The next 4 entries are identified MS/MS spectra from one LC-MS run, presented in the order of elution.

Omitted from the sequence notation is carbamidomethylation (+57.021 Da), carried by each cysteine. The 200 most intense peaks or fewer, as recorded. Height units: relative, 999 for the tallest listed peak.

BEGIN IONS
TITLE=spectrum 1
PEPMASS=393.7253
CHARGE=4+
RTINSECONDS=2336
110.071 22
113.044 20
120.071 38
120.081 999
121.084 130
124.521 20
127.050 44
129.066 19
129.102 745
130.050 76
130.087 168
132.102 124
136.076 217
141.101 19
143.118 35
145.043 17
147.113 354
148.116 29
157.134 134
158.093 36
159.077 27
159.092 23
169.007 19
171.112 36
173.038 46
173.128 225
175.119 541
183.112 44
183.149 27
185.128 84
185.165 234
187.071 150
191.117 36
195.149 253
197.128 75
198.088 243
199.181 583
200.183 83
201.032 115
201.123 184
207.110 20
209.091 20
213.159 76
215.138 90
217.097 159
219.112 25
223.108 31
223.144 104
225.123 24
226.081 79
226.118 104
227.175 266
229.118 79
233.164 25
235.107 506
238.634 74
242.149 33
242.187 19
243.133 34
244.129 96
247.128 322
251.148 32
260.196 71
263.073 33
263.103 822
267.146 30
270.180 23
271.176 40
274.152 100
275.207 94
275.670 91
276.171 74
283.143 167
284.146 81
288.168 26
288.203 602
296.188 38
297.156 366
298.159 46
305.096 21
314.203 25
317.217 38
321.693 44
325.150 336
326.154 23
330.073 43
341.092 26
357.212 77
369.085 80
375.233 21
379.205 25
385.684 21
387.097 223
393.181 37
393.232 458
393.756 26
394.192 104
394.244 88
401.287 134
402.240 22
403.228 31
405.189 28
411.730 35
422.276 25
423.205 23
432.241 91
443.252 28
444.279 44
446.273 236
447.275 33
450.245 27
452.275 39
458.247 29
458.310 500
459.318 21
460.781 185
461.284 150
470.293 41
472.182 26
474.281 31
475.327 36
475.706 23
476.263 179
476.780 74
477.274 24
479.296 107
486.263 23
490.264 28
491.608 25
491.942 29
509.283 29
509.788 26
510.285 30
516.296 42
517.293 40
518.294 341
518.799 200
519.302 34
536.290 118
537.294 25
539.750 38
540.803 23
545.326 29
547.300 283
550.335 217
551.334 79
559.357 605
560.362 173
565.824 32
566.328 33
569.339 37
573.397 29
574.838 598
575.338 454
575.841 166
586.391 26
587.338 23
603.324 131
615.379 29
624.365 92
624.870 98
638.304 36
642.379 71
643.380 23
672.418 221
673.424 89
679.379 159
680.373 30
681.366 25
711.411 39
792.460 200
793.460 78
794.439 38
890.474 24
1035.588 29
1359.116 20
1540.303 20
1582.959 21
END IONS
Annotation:
y1 +K 147.113
y2 +K 275.207
y3 +F 422.276
y4 +G 479.296
y5 +A 550.335
y5++ 275.670
y6 +E 679.379
y7 +L 792.460
y8++ +K 460.781
y9 +D 1035.588
y9++ 518.294
y10++ +L 574.838
y11++ +V 624.365
y14+++ +D(-h2o)GA 491.608
b4 325.150
b11++ 547.300
y1-H2O 129.102
y1-NH3 130.087
y4-H2O 461.284
y8-NH3++ 452.275
y9-H2O++ 509.283
y10-H2O++ 565.824
y10-NH3++ 566.328
a3 226.118
a4 297.156
int D(-h2o)GA 226.081
int LDK 357.212
int LDKL 470.293
F immonium 120.081
F immonium 13C 121.084
y1 13C 148.116
a4 13C 298.159
b4 13C 326.154
y14+++ 13C 491.942
y9-H2O++ 13C 509.788
y9-H2O++ 13C2 510.285
y9++ 13C 518.799
y9++ 13C2 519.302
y5 13C 551.334
y10++ 13C 575.338
y10++ 13C2 575.841
y11++ 13C 624.870
y7 13C 793.460
ID: VD(-h2o)GAVLDKLEAGFKK
Estimated probability: 0.85
Lower-ranked matches: anything else (prob. 0.15)
Molecular formula: C72H118N18O21
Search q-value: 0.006
Taxon: Psylliodes chrysocephalus

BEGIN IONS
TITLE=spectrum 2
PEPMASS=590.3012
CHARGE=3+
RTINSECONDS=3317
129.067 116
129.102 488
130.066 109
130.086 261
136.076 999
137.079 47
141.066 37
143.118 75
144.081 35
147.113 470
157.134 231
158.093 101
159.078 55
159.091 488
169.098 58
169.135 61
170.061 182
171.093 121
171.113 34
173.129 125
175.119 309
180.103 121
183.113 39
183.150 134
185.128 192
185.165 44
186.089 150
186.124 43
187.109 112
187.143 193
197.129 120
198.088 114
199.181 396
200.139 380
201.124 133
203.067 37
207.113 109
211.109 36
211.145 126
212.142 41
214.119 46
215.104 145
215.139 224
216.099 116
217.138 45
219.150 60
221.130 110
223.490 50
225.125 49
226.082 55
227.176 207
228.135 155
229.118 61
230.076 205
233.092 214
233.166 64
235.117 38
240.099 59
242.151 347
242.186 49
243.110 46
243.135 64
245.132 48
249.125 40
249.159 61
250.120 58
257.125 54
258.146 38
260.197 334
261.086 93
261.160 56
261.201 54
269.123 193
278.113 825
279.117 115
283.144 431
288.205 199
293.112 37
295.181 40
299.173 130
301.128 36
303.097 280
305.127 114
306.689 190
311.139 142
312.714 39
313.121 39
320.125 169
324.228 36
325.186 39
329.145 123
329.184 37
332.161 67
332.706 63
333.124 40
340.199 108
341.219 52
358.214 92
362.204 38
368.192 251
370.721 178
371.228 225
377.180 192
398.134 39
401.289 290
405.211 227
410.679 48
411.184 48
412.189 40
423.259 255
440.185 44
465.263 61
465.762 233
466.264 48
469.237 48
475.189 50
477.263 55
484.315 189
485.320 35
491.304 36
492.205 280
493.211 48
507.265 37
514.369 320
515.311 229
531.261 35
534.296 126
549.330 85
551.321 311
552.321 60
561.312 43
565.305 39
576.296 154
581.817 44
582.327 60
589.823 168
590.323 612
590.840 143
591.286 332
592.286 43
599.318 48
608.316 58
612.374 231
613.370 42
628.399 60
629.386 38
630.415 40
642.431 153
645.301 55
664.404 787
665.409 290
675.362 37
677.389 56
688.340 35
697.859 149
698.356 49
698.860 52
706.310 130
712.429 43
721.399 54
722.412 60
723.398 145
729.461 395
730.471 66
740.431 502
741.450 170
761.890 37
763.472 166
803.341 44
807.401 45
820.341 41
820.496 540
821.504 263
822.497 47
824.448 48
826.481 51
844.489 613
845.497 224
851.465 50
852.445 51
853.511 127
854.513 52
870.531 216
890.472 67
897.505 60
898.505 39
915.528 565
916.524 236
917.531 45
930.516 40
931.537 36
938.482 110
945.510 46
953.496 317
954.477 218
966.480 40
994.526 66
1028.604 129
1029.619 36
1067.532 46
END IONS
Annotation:
y1 +K 147.113
y2 +L 260.197
y3 +Y 423.259
y4 +Q 551.321
y5 +I 664.404
y5++ 332.706
y6 +V 763.472
y7 +G 820.496
b2 +YN 278.113
b3 +V 377.180
b4 +D 492.205
b6 +VD 706.310
b7 +N 820.341
y1-H2O 129.102
y1-NH3 130.086
y2-H2O 242.186
y4-NH3 534.296
y8-NH3 931.537
b2-NH3 261.086
b4-NH3 475.189
a2 250.120
int NVD 329.145
int VIQ 341.219
int IQY 405.211
Y immonium 136.076
Y immonium 13C 137.079
y2 13C 261.201
b2 13C 279.117
b4 13C 493.211
y4 13C 552.321
y5 13C 665.409
y7 13C 821.504
ID: YNVDVDNQGVIQYLK as its M+1 isotope
Estimated probability: 0.95
Molecular formula: C79H122N20O26
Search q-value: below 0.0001
Taxon: Psylliodes chrysocephalus

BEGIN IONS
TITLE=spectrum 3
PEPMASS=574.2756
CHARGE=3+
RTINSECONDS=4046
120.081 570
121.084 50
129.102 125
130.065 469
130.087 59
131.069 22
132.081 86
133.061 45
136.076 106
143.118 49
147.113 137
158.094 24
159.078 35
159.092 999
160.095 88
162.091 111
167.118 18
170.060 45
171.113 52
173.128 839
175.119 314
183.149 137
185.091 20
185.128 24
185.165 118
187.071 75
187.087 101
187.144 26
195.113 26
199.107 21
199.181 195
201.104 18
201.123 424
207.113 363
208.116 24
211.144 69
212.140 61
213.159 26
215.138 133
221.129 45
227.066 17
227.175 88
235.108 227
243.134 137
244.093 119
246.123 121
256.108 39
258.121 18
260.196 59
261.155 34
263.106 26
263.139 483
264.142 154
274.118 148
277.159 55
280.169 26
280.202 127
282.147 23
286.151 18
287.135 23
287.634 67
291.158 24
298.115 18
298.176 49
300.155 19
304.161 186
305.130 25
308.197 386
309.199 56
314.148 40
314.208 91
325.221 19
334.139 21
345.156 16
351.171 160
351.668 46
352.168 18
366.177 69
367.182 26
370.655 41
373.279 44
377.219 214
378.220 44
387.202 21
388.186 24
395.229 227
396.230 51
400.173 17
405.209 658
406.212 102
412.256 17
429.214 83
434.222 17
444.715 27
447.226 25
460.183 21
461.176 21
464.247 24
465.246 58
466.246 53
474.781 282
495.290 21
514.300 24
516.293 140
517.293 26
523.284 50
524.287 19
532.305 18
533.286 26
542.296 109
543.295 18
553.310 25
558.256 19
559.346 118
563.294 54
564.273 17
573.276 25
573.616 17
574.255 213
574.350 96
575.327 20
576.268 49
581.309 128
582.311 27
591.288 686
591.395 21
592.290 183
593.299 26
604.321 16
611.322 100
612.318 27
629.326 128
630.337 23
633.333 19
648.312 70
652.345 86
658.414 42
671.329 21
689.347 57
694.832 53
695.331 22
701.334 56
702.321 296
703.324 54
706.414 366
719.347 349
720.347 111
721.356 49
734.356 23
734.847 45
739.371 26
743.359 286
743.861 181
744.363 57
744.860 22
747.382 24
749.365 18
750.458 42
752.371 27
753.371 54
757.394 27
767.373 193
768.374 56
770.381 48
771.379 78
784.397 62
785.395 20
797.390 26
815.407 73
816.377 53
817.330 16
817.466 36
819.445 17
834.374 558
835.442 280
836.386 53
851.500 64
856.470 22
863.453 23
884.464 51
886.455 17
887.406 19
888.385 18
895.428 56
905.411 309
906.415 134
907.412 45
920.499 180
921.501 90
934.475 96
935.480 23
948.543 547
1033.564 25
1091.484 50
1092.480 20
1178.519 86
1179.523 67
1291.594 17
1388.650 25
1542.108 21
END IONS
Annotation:
y1 +R 175.119
y2 +E 304.161
y3 +T 405.209
y4 +W 591.288
y5 +Q 719.347
y6 +D 834.374
y7 +A 905.411
y8 +W 1091.484
y9 +S 1178.519
y11 +PI 1388.650
y11++ 694.832
y12++ +P 743.359
b2 +FS 235.108
b4 +PP 429.214
b5 +I 542.296
b6 +S 629.326
b7 +W 815.407
y1-NH3 158.094
y2-H2O 286.151
y2-NH3 287.135
y3-H2O 387.202
y3-NH3 388.186
y4-H2O 573.276
y4-NH3++ 287.634
y5-H2O 701.334
y5-NH3 702.321
y5-H2O++ 351.171
y7-H2O 887.406
y7-NH3 888.385
y12-H2O++ 734.356
y12-NH3++ 734.847
b3-H2O 314.148
b6-H2O 611.322
a2 207.113
a5 514.300
int AD-CO 159.078
int PP-CO 167.118
int IS-CO 173.128
int PI-CO 183.149
int SP 185.091
int AD 187.071
int PP 195.113
int IS 201.123
int PI 211.144
int DQ 244.093
int SW-CO 246.123
int SW-H2O 256.108
int WA 258.121
int SW 274.118
int SPP 282.147
int PIS 298.176
int PPI 308.197
int SWA 345.156
int SPPI 395.229
int SWAD 460.183
int PPISW 581.309
int PPISWA 652.345
F immonium 120.081
W immonium 159.092
F immonium 13C 121.084
W immonium 13C 160.095
a2 13C 208.116
int PPI 13C 309.199
int SPPI 13C 396.230
y3 13C 406.212
b5 13C 543.295
int PPISW 13C 582.311
y4 13C 592.290
y4 13C2 593.299
y11++ 13C 695.331
y5-NH3 13C 703.324
y5 13C 720.347
y5 13C2 721.356
y12++ 13C 743.861
y12++ 13C2 744.363
y12++ 13C3 744.860
y7 13C 906.415
y7 13C2 907.412
y8 13C 1092.480
y9 13C 1179.523
ID: FSPPISWADQWTER as its M+1 isotope
Estimated probability: 0.99
Molecular formula: C80H110N20O23
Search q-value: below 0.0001
Taxon: Psylliodes chrysocephalus

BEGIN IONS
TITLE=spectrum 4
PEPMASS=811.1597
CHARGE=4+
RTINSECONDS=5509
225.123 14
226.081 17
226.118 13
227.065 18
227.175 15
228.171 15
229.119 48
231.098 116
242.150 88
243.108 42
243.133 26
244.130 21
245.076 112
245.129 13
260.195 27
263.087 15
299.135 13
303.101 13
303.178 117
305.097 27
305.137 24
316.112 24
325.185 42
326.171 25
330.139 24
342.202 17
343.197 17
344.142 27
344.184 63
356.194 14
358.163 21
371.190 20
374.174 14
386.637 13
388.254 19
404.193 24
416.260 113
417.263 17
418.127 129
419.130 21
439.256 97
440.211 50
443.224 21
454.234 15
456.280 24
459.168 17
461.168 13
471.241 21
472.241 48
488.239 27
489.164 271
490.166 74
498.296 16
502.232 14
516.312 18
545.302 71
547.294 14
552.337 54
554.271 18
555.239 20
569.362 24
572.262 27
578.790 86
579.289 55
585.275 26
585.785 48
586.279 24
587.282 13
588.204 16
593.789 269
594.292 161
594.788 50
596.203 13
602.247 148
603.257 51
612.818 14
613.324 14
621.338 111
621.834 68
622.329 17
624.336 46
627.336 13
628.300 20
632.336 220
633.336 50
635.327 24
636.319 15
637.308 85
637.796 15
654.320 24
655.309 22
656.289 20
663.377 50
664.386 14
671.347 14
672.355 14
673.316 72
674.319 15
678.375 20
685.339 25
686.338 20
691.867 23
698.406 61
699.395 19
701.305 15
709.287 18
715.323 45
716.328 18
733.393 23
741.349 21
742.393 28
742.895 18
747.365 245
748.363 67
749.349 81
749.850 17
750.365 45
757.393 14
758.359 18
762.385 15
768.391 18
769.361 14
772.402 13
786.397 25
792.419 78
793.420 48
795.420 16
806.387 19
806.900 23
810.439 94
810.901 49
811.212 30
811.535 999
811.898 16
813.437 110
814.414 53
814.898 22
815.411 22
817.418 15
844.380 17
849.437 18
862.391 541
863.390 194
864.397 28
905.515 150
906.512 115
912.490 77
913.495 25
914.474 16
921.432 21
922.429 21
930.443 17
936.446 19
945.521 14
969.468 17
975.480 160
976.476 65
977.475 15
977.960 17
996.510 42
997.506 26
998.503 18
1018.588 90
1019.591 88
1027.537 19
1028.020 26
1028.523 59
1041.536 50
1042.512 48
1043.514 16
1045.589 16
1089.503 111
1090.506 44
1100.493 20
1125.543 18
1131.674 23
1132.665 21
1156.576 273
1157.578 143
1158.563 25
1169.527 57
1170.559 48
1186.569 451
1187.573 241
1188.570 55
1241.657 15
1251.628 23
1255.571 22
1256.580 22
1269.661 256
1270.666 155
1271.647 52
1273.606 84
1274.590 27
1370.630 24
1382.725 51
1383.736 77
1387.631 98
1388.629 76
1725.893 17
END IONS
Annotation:
y2 +QR 303.178
y3 +I 416.260
y4 +E 545.302
y5 +S 632.336
y6 +D 747.365
y7 +D 862.391
y8 +I 975.480
y8++ 488.239
y9 +N 1089.503
y10 +P 1186.569
y10++ 593.789
y11 +S 1273.606
y11++ 637.308
y12 +N 1387.631
y13++ +Q 758.359
y14++ +L 814.898
b2 +VK 228.171
b3 +D 343.197
b4 +L 456.280
b5 +L 569.362
b6 +E 698.406
b7 +D 813.437
b8 +V 912.490
b9 +E 1041.536
b10 +D 1156.576
b10++ 578.790
b11 +I 1269.661
b11++ 635.327
b12 +I 1382.725
b12++ 691.867
b13++ +T 742.393
b15 +EL 1725.893
b18++ +QNS 1028.020
y7-H2O 844.380
y10-NH3 1169.527
y10-NH3++ 585.275
y11-H2O 1255.571
y11-NH3 1256.580
y11-H2O++ 628.300
y12-NH3 1370.630
y13-H2O++ 749.349
y14-NH3++ 806.387
y16-NH3++ 921.432
y17-NH3++ 977.960
b3-H2O 325.185
b3-NH3 326.171
b4-NH3 439.256
b5-NH3 552.337
b7-H2O 795.420
b11-H2O 1251.628
b13-H2O++ 733.393
a11 1241.657
precursor++++ 810.901
int LE-H2O 225.123
int ED-H2O 227.065
int LL 227.175
int DL 229.119
int TE 231.098
int LQ 242.150
int QN 243.108
int LE 243.133
int KD 244.130
int ED 245.076
int NSP 299.135
int QNS 330.139
int DLL 342.202
int EDV 344.142
int LQN 356.194
int ELQ 371.190
int PNID 440.211
int LQNS 443.224
int DVED 459.168
int DLLE 471.241
int TELQ 472.241
int PNIDD 555.239
y3 13C 417.263
b10++ 13C 579.289
y10++ 13C 594.292
y10++ 13C2 594.788
y5 13C 633.336
b13++ 13C 742.895
y6 13C 748.363
y13-H2O++ 13C 749.850
y7 13C 863.390
y7 13C2 864.397
b8 13C 913.495
y8 13C 976.476
y8 13C2 977.475
b18++ 13C 1028.523
y9 13C 1090.506
b10 13C 1157.578
y10 13C 1187.573
y10 13C2 1188.570
b11 13C 1270.666
b12 13C 1383.736
y12 13C 1388.629
ID: VKDLLEDVEDIITELQNSPNIDDSEIQR as its M+1 isotope
Estimated probability: 0.99
Molecular formula: C137H226N36O54
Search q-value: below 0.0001
Taxon: Psylliodes chrysocephalus

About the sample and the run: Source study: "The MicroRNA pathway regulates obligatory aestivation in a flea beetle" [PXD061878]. The material is from Psylliodes chrysocephalus. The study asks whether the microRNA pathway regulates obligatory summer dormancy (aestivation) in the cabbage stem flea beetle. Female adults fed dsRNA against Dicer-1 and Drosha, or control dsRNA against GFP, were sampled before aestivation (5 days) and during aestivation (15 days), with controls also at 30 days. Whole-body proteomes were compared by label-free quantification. Conditions of this sample: material: whole body, adult females (pool of 4). Proteins were subjected to digestion with trypsin. Fragmentation by HCD; spectra measured on Q Exactive.